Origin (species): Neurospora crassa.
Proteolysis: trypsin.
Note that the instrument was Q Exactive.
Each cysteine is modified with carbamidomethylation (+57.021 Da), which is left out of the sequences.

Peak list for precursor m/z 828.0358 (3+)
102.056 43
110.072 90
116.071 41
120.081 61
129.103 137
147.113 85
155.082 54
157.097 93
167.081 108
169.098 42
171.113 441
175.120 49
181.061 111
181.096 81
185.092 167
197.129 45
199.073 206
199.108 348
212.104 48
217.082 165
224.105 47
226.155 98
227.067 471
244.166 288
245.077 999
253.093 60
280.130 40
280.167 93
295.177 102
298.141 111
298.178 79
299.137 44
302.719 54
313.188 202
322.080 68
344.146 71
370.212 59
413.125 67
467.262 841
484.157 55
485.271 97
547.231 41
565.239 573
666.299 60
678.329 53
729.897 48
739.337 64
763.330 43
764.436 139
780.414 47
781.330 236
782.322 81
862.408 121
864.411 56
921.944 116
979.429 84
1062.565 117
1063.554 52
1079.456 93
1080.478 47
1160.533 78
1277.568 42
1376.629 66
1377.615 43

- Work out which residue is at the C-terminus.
  Lysine (K).

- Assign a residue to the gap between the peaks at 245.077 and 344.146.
  The step is 99.069; valine (V) has residue mass 99.068 and matches it.

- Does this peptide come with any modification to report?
  Yes (phosphorylation on S21).

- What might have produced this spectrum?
  EDVPTPSLACHDPSNPSIPGS(+79.97)PK (0.99)

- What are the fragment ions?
    147.113 y1
  244.166 y2
  565.239 y5
  678.329 y6
  862.408 y8
  1160.533 y11
  245.077 b2
  344.146 b3
  129.103 y1-H2O
  226.155 y2-H2O
  313.188 y3-H3PO4
  157.097 y3-H3PO4^2
  370.212 y4-H3PO4
  467.262 y5-H3PO4
  547.231 y5-H2O
  764.436 y8-H3PO4
  1062.565 y11-H3PO4
  921.944 y18-H3PO4^2
  227.067 b2-H2O
  102.056 a1
  217.082 a2
  155.082 int(PG)
  167.081 int(PS-H2O)
  171.113 int(PT-CO)
  181.096 int(PT-H2O)
  185.092 int(PS)
  197.129 int(VP)
  199.108 int(PT)
  212.104 int(NP)
  253.093 int(HD)
  280.167 int(VPT-H2O)
  298.178 int(VPT)
  299.137 int(PSN)
  322.080 int(PGS(+79.97))
  413.125 int(CHD)
  666.299 int(PSLACH)
  110.072 imm. H

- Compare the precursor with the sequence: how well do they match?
  A theoretical m/z of 828.0367 puts the error at -1.1 ppm.